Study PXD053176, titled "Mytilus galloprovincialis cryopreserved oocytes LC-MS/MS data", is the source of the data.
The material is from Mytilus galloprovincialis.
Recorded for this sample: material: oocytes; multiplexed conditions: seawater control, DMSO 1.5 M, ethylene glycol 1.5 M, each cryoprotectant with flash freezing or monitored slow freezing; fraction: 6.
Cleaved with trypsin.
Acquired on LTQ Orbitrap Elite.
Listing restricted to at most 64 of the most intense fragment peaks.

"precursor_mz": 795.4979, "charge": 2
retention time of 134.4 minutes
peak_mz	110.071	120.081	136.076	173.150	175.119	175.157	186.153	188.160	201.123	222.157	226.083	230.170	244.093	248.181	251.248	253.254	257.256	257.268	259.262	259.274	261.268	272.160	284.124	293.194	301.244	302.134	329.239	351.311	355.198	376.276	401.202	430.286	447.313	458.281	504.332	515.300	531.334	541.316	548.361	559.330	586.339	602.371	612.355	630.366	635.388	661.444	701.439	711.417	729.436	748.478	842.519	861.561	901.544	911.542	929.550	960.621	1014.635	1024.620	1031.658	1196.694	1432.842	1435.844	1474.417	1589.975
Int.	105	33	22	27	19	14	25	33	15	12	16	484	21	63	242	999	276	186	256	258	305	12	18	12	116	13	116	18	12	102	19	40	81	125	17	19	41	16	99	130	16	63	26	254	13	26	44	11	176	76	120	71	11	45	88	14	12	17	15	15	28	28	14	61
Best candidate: [TMT6plex]-VETAVLSITAK[TMT6plex] 0.99
Mods: a TMT 6/10/11-plex tag on the N-terminus and a TMT 6/10/11-plex tag on K11
Calculated monoisotopic mass: 1588.9806 Da
Error: +0.4 ppm
Bond coverage: 10 of 10
Protein match: 26S proteasome regulatory subunit N2 (MGAL_10B062801, A0A8B6GSK5)
Protein's organism: Mytilus galloprovincialis
Neutral mass: 1588.981 Da
Annotated peaks:
230.170	tag ion
630.366	b(4)
729.436	b(5)
559.330	b(3)
458.281	b(2)
842.519	b(6)
301.244	a(1)
329.239	b(1)
376.276	y(1)
548.361	y(3)
929.550	b(7)
447.313	y(2)
748.478	y(5)
861.561	y(6)
602.371	a(4)
911.542	b(7)-H2O
701.439	a(5)
531.334	a(3)
430.286	a(2)
661.444	y(4)
612.355	b(4)-H2O
401.202	int ETAV
284.124	int ETA-H2O
1024.620	b(8)-H2O
541.316	b(3)-H2O
1031.658	y(8)
960.621	y(7)
302.134	int ETA
1014.635	y(8)-NH3
272.160	int TAV